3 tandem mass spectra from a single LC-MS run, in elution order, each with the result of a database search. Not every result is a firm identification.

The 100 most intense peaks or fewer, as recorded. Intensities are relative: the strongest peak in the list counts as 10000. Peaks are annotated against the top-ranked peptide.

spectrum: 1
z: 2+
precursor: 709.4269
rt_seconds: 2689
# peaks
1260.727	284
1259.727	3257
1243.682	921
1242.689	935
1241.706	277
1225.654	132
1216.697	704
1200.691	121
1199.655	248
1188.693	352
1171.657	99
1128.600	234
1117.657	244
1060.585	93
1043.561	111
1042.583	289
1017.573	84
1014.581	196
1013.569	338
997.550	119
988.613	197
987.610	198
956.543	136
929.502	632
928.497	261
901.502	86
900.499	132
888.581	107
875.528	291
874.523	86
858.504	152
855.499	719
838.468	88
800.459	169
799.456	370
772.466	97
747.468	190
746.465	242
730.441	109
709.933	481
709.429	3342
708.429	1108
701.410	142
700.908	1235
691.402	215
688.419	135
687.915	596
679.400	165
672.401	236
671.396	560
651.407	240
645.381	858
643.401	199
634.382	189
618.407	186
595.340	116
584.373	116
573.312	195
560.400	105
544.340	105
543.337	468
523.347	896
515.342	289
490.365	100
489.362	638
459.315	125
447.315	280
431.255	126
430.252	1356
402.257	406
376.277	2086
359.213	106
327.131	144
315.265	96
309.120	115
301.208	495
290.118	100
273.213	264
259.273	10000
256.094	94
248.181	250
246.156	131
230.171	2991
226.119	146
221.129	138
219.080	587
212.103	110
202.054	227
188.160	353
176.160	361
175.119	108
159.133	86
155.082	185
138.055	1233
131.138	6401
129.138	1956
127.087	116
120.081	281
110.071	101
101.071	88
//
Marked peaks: y1 +K[TMT6plex] 376.277, y2 +L 489.362, y3 +E 618.407, y4 +Q 746.465, y5 +Q 874.523, y6 +I 987.610, b1 +[TMT6plex]-A 301.208, b2 +E 430.252, b3 +I 543.337, b4 +Q 671.396, b5 +Q 799.456, b6 +E 928.497, a1 273.213, a2 402.257, a3 515.342, a4 643.401, a6 900.499, imm Q 101.071, cleaved tag 230.171, reporter ion 129.138, reporter ion 131.138, b2 iso1 431.255, y2 iso1 490.365, b3 iso1 544.340, b4 iso1 672.401, y4 iso1 747.468, b5 iso1 800.459, y5 iso1 875.528, a6 iso1 901.502, b6 iso1 929.502, y6 iso1 988.613
Suggested sequence: [TMT6plex]-AEIQQELK[TMT6plex] selected as M+1
P(correct): 0.99
Close rivals: none in contention
Modified residues: a TMT 6/10/11-plex tag on the N-terminus and a TMT 6/10/11-plex tag on K8
Theoretical neutral mass: 1415.8390 Da
Backbone bonds with an ion: 7 of 7
Observed mass: 1416.839 Da (M+1 peak)
Order not shown by the fragments: none

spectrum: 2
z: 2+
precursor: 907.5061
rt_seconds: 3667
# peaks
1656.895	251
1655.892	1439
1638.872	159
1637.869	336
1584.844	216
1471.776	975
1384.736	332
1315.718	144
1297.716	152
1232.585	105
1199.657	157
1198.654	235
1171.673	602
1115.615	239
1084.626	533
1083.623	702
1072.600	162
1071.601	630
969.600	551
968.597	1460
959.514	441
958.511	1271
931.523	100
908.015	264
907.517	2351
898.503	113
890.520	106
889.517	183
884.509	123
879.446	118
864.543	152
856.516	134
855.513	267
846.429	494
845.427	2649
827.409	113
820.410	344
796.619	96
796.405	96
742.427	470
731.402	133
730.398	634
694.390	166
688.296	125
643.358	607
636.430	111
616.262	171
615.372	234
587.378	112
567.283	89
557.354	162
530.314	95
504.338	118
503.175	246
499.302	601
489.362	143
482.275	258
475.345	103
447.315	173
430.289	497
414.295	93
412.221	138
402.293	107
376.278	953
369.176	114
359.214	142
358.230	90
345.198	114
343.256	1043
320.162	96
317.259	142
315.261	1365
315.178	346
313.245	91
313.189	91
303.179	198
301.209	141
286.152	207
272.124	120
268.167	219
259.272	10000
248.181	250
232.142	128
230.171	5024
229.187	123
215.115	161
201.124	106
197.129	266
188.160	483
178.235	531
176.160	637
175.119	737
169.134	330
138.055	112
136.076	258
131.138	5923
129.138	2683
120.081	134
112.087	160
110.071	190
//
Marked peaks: y1 +R 175.119, y2 +G 232.142, y3 +A 303.179, y5 +PV 499.302, y7 +GS 643.358, y8 +V 742.427, y9 +I 855.513, y10 +I 968.597, y11 +D 1083.623, y12 +D 1198.654, b1 +[TMT6plex]-I 343.256, b2 +S 430.289, b4 +GQ 615.372, b5 +D 730.398, b6 +D 845.427, b7 +I 958.511, b8 +I 1071.601, y2-NH3 215.115, y3-NH3 286.152, y5-NH3 482.275, b6-H2O 827.409, a1 315.261, a2 402.293, a4 587.378, p-NH3 2+ 898.503, int(PVA) 268.167, imm R-NH3 112.087, cleaved tag 230.171, reporter ion 129.138, reporter ion 131.138, b5 iso1 731.402, b6 iso1 846.429, y9 iso1 856.516, b7 iso1 959.514, y10 iso1 969.600, b8 iso1 1072.600, y11 iso1 1084.626, y12 iso1 1199.657
Suggested sequence: [TMT6plex]-ISGQDDIIVGSPVAGR selected as M+1
P(correct): 0.50
Close rivals: [TMT6plex]-LSGQDDIIVGSPVAGR selected as M+1 (prob. 0.50)
These differ only by I and L, which have the same mass.
Observed mass: 1812.998 Da (M+1 peak)

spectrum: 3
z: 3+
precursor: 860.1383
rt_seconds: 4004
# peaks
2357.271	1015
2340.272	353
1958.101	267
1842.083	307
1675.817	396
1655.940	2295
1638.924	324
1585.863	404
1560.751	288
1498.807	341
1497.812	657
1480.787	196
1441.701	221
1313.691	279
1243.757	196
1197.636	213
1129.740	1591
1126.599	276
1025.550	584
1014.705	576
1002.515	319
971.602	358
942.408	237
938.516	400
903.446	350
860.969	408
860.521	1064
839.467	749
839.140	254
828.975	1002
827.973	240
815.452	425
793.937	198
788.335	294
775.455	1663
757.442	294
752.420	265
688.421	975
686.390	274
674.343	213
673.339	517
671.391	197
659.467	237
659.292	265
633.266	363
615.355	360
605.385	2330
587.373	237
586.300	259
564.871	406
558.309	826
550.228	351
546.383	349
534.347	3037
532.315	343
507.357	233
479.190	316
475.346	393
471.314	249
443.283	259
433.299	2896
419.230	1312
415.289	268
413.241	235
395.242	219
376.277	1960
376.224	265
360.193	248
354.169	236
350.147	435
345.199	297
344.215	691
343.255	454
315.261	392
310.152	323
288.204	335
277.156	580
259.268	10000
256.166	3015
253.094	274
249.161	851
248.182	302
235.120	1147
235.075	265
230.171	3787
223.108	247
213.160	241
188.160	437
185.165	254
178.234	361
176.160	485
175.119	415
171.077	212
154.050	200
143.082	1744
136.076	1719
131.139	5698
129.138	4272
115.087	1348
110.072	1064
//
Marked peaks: y1 +K[TMT6plex] 376.277, y2 +V 475.346, y3 +A 546.383, y4 +I 659.467, y7 2+ +RVV 507.357, y8 2+ +D 564.871, y9 +D 1243.757, b1 +[TMT6plex]-N 344.215, b2 +V 443.283, b3 +N[Deamidated] 558.309, b4 +D 673.339, a2 415.289, cleaved tag 230.171, reporter ion 129.138, reporter ion 131.139, b4 iso1 674.343
Suggested sequence: [TMT6plex]-NVN[Deamidated]DTQVM[Oxidation]VSDDRVVIAVK[TMT6plex] selected as M+1
P(correct): 0.85
Close rivals: anything else (prob. 0.15)
Modified residues: a TMT 6/10/11-plex tag on the N-terminus, deamidation on N3, oxidation on M8 and a TMT 6/10/11-plex tag on K19
Theoretical neutral mass: 2576.3885 Da
Backbone bonds with an ion: 11 of 18
Observed mass: 2577.393 Da (M+1 peak)
Order not shown by the fragments: T5-S10, R13-V15

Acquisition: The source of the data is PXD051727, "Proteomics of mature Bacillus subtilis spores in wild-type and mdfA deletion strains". Sample organism: Bacillus subtilis PY79. Conditions of this sample: strain: PY79; material: mature spores; extract: high pH reversed-phase peptide fraction; fraction: 3. The protease here was trypsin. What were the spectra measured on? Orbitrap Fusion.